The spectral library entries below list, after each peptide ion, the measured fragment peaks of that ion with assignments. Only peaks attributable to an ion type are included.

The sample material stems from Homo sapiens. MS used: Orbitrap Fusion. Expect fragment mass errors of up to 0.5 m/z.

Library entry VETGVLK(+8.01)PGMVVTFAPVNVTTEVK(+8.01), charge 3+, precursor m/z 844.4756
201.17	29	a2
229.13	31	b2
330.21	9	b3
387.21	11	b4
484.33	20	y4
486.31	12	b5
497.85	20	y9++
585.41	21	y5
599.36	10	b6
798.48	22	y7
799.47	8	y7 isotope
897.48	9	y8
994.55	100	y9
995.51	53	y9 isotope
1020.54	13	b10
1065.55	30	y10
1066.51	17	y10 isotope
1073.55	9	y20++
1119.56	20	b11
1120.61	12	b11 isotope
1212.60	18	y11
1213.59	12	y11 isotope
1313.65	17	y12
1314.66	10	y12 isotope
Match probability: 0.99

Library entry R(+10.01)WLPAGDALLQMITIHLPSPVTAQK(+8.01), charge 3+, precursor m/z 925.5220
266.17	13	y2-NH3
439.39	18	b8++
455.29	19	y4
466.35	19	b3
495.98	25	b9++
552.75	36	b10++
616.59	28	b11++
651.37	26	y6
681.67	19	b12++
780.18	19	b14-H2O++
806.46	24	b7
835.50	100	y8
877.49	30	b8
878.47	14	b8 isotope
914.25	46	b16++
948.54	32	y9
970.77	32	b17++
990.51	48	b9
991.52	28	b9 isotope
1062.83	12	b19++
1085.61	42	y10
1103.59	32	b10
1104.60	21	b10 isotope
1198.66	12	y11
1231.66	26	b11
1232.67	22	b11 isotope
1299.70	20	y12
1300.72	13	y12 isotope
1362.66	18	b12
1363.66	14	b12 isotope
1689.82	21	b15
1690.79	20	b15 isotope
Match probability: 0.99